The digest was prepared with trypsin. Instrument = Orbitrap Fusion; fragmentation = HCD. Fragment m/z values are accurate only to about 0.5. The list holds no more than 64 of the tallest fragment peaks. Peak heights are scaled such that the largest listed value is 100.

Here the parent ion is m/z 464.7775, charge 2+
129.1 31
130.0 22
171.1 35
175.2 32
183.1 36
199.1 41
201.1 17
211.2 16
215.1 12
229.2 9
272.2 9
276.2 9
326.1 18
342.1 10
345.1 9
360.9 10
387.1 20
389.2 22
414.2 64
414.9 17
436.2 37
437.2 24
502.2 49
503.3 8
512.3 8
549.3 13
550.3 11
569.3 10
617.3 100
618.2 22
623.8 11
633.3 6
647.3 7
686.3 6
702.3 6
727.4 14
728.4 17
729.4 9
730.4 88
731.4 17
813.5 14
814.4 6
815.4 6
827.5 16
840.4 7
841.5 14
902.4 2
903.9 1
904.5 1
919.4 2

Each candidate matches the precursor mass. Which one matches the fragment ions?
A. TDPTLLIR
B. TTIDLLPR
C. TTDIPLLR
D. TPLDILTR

Answer: D

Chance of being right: 99%
Peak annotations: y1 = 175.2 | y2 = 276.2 | y3 = 389.2 | y4 = 502.2 | y5 = 617.3 | y6 = 730.4 | y7 = 827.5 | y7²⁺ = 414.2 | b2 = 199.1 | a2 = 171.1 | a5 = 512.3 | y4 M+1 = 503.3 | y5 M+1 = 618.2 | y6 M+1 = 731.4